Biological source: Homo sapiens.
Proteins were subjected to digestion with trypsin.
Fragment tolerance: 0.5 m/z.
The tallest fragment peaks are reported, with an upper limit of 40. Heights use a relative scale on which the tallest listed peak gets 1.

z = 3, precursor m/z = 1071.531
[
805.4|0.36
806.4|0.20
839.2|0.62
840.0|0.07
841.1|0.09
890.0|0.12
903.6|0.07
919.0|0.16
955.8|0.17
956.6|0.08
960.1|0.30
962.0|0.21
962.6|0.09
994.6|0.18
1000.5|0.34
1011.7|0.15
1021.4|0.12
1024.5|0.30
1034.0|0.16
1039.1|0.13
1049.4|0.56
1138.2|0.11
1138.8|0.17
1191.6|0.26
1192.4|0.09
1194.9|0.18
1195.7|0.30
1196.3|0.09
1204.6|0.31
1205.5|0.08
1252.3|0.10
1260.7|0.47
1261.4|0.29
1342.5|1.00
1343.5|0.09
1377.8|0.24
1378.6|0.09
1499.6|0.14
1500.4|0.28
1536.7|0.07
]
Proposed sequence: DVDEAYMNKVELESRLEGLTDE(+14.02)INFLR [80%] or something else [20%]
Neutral mass: 3211.571 Da
Annotated peaks:
805.4	y_6
1021.4	y_8
1191.6	y_10
839.2	y_14++
960.1	y_16++
1024.5	y_17++
1260.7	y_21++
841.1	y_21+++
1342.5	y_22++
1377.8	y_23++
919.0	y_23+++
962.0	y_24+++
1499.6	y_25++
1000.5	y_25+++
1536.7	b_13
1011.7	b_17++
1204.6	b_21++
1049.4	b_9-NH3
1138.2	y_19++ or b_20-H2O++
806.4	y_6 isotope
1192.4	y_10 isotope